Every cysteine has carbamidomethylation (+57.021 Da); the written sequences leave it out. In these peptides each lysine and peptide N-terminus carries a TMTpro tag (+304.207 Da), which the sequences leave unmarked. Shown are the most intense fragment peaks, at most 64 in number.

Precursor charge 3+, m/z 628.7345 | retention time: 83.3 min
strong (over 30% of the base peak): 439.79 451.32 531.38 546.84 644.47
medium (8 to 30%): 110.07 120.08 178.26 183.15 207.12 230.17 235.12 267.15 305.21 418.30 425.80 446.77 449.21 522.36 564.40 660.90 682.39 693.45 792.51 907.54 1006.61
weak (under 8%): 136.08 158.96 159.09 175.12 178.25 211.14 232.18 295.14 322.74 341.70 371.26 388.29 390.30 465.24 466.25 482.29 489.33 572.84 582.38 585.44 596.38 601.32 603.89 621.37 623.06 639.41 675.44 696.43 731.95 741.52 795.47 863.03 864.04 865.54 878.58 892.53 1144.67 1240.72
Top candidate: LILPHVDVQ(deam)LK (0.99)
Elemental formula: C76[13C]14H152N16[15N]4O22 | Calculated monoisotopic mass: 1883.1741 Da | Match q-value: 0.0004 | Protein: Isocitrate dehydrogenase [NADP], mitochondrial (Idh2, P54071) | Species: Mus musculus | Observed mass: 1883.182 Da | Order not shown by the fragments: none
Assignments:
451.32  y1
564.40  y2
693.45  y3
792.51  y4
907.54  y5
1006.61  y6
1240.72  y8
418.30  b1
531.38  b2
644.47  b3
741.52  b4
878.58  b5
439.79  b5(2+)
489.33  b6(2+)
546.84  b7(2+)
596.38  b8(2+)
660.90  b9(2+)
675.44  y3-H2O
390.30  a1
183.15  internal LP-CO
207.12  internal PH-CO
211.14  internal LP
235.12  internal PH
449.21  internal PHVD
110.07  Imm-H
305.21  whole tag

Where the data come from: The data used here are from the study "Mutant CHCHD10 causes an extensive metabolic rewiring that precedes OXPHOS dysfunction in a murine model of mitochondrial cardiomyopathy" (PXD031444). The origin of the sample is Mus musculus. Sample details: material: heart. The sample was digested using trypsin. Data were collected with HCD fragmentation on Orbitrap Fusion Lumos.